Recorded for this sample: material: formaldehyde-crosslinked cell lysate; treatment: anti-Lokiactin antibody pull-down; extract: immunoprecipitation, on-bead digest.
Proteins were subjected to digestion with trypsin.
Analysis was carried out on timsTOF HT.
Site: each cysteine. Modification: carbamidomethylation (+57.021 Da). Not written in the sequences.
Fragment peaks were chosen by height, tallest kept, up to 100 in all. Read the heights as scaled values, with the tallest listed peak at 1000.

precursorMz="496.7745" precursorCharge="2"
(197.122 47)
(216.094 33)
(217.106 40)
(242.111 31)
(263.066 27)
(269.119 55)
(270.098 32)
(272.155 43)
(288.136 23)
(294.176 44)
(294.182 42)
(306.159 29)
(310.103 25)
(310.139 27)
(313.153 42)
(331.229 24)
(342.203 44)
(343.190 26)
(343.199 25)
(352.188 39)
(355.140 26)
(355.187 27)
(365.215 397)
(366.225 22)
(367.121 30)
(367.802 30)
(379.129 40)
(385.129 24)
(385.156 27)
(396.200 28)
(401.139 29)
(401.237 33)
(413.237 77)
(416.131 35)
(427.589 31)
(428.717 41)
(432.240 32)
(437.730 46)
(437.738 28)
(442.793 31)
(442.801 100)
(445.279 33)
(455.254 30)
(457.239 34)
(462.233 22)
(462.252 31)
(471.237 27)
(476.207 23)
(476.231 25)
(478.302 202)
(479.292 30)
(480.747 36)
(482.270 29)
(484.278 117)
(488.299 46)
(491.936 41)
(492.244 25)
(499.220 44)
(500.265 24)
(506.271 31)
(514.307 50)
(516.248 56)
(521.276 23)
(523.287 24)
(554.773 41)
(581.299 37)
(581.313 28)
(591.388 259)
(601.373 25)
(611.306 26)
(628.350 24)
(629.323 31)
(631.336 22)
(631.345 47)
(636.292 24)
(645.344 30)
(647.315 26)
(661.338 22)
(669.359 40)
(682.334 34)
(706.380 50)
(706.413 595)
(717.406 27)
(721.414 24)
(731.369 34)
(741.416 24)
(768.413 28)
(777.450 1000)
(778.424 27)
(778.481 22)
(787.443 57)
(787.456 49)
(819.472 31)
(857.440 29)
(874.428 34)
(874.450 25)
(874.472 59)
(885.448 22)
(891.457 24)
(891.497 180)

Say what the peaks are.
y2+ at 294.182, int DLI at 342.203, y3+ at 365.215, int ADLI at 413.237, y8-NH3++ at 437.738, int LIAF at 445.279, y4+ at 478.302, y5+ at 591.388, b6-NH3+ at 611.306, b7-NH3+ at 682.334, y6+ at 706.413, y7+ at 777.450, y8-NH3+ at 874.472, y8+ at 891.497

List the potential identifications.
TNADLIAFK 99%

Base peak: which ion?
The identity of the m/z 777.450 peak is y7+: the last 7 residues (ADLIAFK), charge 1+.

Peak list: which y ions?
y2, y3, y4, y5, y6, y7 and y8.

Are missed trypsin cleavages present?
The peptide contains none.